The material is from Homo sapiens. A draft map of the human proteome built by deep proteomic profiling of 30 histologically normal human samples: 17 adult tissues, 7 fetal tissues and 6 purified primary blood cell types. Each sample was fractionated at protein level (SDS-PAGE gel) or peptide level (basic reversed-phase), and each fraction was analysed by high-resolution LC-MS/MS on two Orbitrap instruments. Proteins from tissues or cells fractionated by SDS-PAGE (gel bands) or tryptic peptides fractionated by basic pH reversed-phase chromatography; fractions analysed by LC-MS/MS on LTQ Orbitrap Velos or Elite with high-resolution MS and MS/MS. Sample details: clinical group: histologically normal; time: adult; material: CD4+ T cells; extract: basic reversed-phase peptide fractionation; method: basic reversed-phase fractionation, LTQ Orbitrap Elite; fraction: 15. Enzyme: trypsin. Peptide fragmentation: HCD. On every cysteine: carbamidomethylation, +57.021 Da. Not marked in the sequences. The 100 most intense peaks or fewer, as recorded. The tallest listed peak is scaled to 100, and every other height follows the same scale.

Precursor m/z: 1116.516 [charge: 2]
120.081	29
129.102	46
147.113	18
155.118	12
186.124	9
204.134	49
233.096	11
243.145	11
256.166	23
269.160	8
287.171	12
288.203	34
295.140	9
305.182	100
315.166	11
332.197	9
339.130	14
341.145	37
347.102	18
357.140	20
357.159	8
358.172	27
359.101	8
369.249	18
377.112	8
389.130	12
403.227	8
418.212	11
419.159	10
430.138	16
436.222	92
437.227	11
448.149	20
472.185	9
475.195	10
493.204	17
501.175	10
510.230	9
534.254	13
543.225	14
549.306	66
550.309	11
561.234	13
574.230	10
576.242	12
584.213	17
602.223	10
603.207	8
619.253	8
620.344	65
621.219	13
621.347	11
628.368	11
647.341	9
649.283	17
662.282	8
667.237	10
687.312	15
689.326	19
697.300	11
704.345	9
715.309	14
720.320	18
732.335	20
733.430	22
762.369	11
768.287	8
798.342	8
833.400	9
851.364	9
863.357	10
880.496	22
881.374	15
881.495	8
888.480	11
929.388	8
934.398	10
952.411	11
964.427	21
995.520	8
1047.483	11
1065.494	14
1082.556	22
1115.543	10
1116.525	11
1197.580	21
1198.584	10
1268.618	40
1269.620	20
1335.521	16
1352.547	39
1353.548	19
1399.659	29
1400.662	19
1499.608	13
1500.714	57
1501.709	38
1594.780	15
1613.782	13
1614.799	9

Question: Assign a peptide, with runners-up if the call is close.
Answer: {"(+43.01)-KADCTITMADSDFLALMTGK": "very high"}

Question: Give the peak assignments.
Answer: y1 at 147.113 | y2 at 204.134 | y3 at 305.182 | y4 at 436.222 | y5 at 549.306 | y6 at 620.344 | y7 at 733.430 | y8 at 880.496 | y9 at 995.520 | y10 at 1082.556 | y11 at 1197.580 | y12 at 1268.618 | y13 at 1399.659 | y14 at 1500.714 | y15 at 1613.782 | b2 at 243.145 | b3 at 358.172 | b5 at 619.253 | b6 at 732.335 | b8 at 964.427 | b12 at 1352.547 | b13 at 1499.608 | y1-H2O at 129.102 | y2-H2O at 186.124 | y3-H2O at 287.171 | y4-H2O at 418.212 | b3-NH3 at 341.145 | b4-NH3 at 501.175 | b5-NH3 at 602.223 | b6-NH3 at 715.309 | b12-NH3 at 1335.521 | b14-NH3 2+ at 798.342 | precursor 2+ at 1116.525 | internal TM at 233.096 | internal FLA at 332.197 | internal ADC at 347.102 | internal DCT-H2O at 359.101 | internal DCT at 377.112 | internal ADSD at 389.130 | internal TMAD at 419.159 | internal ADCT at 448.149 | F immonium at 120.081 | y4 13C at 437.227 | y5 13C at 550.309 | y6 13C at 621.347 | y8 13C at 881.495 | y11 13C at 1198.584 | y12 13C at 1269.620 | b12 13C at 1353.548 | y13 13C at 1400.662 | y14 13C at 1501.709

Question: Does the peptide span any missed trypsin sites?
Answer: 1, C-terminal to K1.